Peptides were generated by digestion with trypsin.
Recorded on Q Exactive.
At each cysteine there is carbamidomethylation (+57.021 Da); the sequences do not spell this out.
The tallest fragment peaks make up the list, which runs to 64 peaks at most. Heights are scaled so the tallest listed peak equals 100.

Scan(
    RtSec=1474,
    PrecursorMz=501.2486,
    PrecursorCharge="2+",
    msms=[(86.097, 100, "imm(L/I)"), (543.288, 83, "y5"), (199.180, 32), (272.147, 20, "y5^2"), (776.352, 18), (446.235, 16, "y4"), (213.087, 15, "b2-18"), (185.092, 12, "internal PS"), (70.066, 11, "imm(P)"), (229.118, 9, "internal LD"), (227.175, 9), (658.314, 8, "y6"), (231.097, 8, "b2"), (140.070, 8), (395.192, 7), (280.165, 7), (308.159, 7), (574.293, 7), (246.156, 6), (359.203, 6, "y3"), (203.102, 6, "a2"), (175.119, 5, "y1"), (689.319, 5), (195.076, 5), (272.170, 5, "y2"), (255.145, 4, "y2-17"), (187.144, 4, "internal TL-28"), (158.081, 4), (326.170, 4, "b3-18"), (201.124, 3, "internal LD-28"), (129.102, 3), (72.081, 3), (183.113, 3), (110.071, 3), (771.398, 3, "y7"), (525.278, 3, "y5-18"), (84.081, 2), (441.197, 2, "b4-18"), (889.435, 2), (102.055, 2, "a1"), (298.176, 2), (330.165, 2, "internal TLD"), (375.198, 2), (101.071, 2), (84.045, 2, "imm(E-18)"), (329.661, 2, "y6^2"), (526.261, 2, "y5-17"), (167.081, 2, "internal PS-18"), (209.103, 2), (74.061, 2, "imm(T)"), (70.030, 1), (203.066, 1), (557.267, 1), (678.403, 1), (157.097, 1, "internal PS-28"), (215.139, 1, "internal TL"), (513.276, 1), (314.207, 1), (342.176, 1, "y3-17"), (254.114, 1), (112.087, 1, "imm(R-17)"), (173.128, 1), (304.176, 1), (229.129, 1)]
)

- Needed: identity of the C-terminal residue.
  Arginine, i.e. R.

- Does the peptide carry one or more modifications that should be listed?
  No modification to report.

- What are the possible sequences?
  ETLDPSSPR
P(correct): 0.99
Another precursor seems to contribute: LLSDQAEAR, 2+, precursor 501.76. Ions: b2 227.18, y2 246.16, b3 314.21, y3 375.20, y5 574.29, y6 689.32, y7 776.35, y8 889.44